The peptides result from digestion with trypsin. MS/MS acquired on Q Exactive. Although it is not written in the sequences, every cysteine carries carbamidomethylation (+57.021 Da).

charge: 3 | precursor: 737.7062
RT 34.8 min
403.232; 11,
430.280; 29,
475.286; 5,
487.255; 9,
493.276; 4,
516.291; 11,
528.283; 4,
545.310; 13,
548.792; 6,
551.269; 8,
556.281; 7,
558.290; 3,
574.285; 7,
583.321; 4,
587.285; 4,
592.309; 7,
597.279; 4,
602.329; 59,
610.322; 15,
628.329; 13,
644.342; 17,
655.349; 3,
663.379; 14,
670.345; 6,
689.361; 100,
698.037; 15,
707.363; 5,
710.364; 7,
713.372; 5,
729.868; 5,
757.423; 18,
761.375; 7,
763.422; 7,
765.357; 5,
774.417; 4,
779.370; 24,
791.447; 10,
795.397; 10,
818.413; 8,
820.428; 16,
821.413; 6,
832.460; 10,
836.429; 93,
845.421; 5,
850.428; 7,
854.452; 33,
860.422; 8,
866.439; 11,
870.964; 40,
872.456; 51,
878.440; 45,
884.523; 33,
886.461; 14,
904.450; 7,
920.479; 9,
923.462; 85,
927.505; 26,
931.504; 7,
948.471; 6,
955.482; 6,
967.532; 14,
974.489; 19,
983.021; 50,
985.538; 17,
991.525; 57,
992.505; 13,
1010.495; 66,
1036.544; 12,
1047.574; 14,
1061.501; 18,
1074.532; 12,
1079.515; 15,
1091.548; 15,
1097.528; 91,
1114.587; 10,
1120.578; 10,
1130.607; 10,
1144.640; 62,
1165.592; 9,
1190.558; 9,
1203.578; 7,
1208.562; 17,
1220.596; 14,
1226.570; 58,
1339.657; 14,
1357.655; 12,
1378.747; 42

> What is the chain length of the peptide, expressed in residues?
It has 21 residues.

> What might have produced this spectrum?
EVKPSSPFLESSSFSGDAALR
Confidence in the match: 99%
Lower-ranked matches: none close

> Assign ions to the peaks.
* 430.280 = y4
* 487.255 = int. PFLE
* 493.276 = b9++
* 528.283 = y5-NH3
* 545.310 = y5
* 548.792 = b10-H2O++
* 592.309 = b11-H2O++
* 602.329 = y6
* 610.322 = b6-H2O
* 628.329 = b6
* 689.361 = y7
* 818.413 = y8-H2O
* 836.429 = y8
* 854.452 = b8-H2O
* 872.456 = b8
* 923.462 = y9
* 967.532 = b9-H2O
* 985.538 = b9
* 1010.495 = y10
* 1079.515 = y11-H2O
* 1097.528 = y11
* 1114.587 = b10
* 1208.562 = y12-H2O
* 1226.570 = y12
* 1339.657 = y13
Probably mixed in: LGEHNIDVLEGNEQFINAAK (3+, m/z 737.71): y4 403.232, b7 779.370, y7 791.447, b8 878.440, b9 991.525, y10 1091.548, y11 1220.596